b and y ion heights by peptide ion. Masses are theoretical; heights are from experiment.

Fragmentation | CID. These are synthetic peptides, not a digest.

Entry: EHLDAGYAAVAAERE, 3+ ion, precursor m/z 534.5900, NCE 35
1027.484 20 = b10+
928.416 190 = b9+
857.379 60 = b8+
786.342 30 = b7+
745.384 40 = y7+
727.855 619 = b14++
674.347 140 = y6+
649.804 90 = b13++
585.283 240 = b12++
575.278 579 = y5+
566.257 10 = b5+
549.764 410 = b11++
514.246 999 = b10++
504.241 569 = y4+
464.712 390 = b9++
433.204 260 = y3+
429.193 80 = b8++
408.714 10 = y8++
393.674 10 = b7++
373.196 40 = y7++
337.677 70 = y6++
304.162 70 = y2+
288.143 20 = y5++

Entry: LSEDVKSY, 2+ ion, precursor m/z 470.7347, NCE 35
827.378 280 = y7+
759.388 210 = b7+
740.346 999 = y6+
672.356 90 = b6+
611.304 300 = y5+
544.261 110 = b5+
496.277 150 = y4+
445.193 90 = b4+
414.193 40 = y7++
397.208 519 = y3+
380.198 30 = b7++
370.677 110 = y6++
330.166 30 = b3+
269.113 280 = y2+
201.123 290 = b2+
182.081 290 = y1+

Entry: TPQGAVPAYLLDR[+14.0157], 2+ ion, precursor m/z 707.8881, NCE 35
1226.642 20 = b12+
1216.668 40 = y11+
1088.610 160 = y10+
1031.588 50 = y9+
998.531 10 = b10+
960.551 200 = y8+
885.446 10 = b9+
861.483 999 = y7+
764.430 20 = y6+
693.393 40 = y5+
657.364 150 = y12++
651.346 20 = b7+
608.838 60 = y11++
554.293 250 = b6+
530.330 30 = y4+
455.225 70 = b5+
431.245 40 = y7++
417.246 20 = y3+
384.188 10 = b4+

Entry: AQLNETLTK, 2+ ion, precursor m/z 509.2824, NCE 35
871.452 30 = b8+
818.462 999 = y7+
770.404 30 = b7+
705.378 420 = y6+
657.320 10 = b6+
591.335 70 = y5+
556.273 30 = b5+
473.764 80 = y8++
462.292 90 = y4+
427.230 20 = b4+
409.735 20 = y7++
361.245 30 = y3+
313.187 120 = b3+
248.160 60 = y2+
200.103 360 = b2+

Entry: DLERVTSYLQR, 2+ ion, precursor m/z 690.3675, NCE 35
1205.616 90 = b10+
1077.557 80 = b9+
964.473 70 = b8+
866.473 130 = y7+
801.410 20 = b7+
767.405 140 = y6+
714.378 20 = b6+
666.357 60 = y5+
632.854 999 = y10++
613.330 10 = b5+
579.325 30 = y4+
576.312 30 = y9++
514.262 40 = b4+
511.791 210 = y8++
416.262 20 = y3+
303.178 10 = y2+

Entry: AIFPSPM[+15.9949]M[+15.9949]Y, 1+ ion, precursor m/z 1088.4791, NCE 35
907.405 90 = b8+
904.358 639 = y7+
760.370 30 = b7+
757.290 999 = y6+
660.237 30 = y5+
573.205 480 = y4+
476.152 10 = y3+
429.250 10 = b4+
329.117 10 = y2+

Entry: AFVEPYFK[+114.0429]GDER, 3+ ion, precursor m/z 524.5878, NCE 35
854.408 10 = b7+
750.859 30 = y11++
718.348 10 = y5+
707.340 20 = b6+
677.325 999 = y10++
634.801 30 = b10++
627.791 180 = y9++
563.270 330 = y8++
548.777 10 = b8++
476.210 60 = y4+
447.224 40 = b4+
433.212 40 = y6++
419.188 10 = y3+
359.678 30 = y5++
318.181 30 = b3+
304.162 40 = y2+
219.113 100 = b2+

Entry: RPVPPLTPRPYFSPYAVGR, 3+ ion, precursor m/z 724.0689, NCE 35
1156.579 270 = y10+
1059.526 20 = y9+
1007.549 999 = y18++
998.544 220 = b18++
970.033 60 = b17++
959.023 70 = y17++
920.499 190 = b16++
909.489 350 = y16++
896.462 70 = y8+
884.980 50 = b15++
860.962 80 = y15++
858.520 60 = b8+
812.436 20 = y14++
761.467 60 = b7+
755.894 30 = y13++
754.922 80 = b13++
749.394 60 = y7+
711.406 20 = b12++
705.370 120 = y12++
662.362 90 = y6+
660.419 50 = b6+
656.844 10 = y11++
637.872 10 = b11++
578.793 30 = y10++
565.309 20 = y5+
507.814 130 = b9++
402.246 10 = y4+
353.230 20 = b3+
331.209 10 = y3+

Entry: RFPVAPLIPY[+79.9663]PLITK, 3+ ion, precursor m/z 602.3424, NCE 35
911.464 220 = y7+
894.556 330 = b8+
781.472 130 = b7+
617.823 40 = b10++
571.381 40 = y5+
512.778 90 = y8++
456.236 999 = y7++
447.782 160 = b8++
391.240 50 = b7++
334.698 40 = b6++

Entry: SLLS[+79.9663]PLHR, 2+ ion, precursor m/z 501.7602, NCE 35
915.481 20 = y7+
828.402 160 = b7+
802.397 410 = y6+
691.343 110 = b6+
689.313 599 = y5+
522.315 589 = y4+
481.206 320 = b4+
458.244 380 = y7++
425.262 230 = y3+
401.702 999 = y6++
345.160 100 = y5++
314.207 300 = b3+
312.178 200 = y2+
261.661 50 = y4++
201.123 420 = b2+
175.119 220 = y1+

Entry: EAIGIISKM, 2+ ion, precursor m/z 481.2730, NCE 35
812.488 516 = b8+
761.459 183 = y7+
684.393 250 = b7+
648.375 799 = y6+
597.361 133 = b6+
591.353 133 = y5+
484.277 33 = b5+
416.752 50 = y8++
406.747 932 = b8++
381.233 333 = y7++
371.193 117 = b4+
365.185 999 = y3+
314.171 117 = b3+
296.180 216 = y5++
278.153 599 = y2+
201.087 133 = b2+
150.058 216 = y1+

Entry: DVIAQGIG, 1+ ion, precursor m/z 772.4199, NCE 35
697.388 999 = b7+
584.304 150 = b6+
558.325 30 = y6+
527.282 80 = b5+
445.241 60 = y5+
399.224 40 = b4+
374.203 40 = y4+
328.187 30 = b3+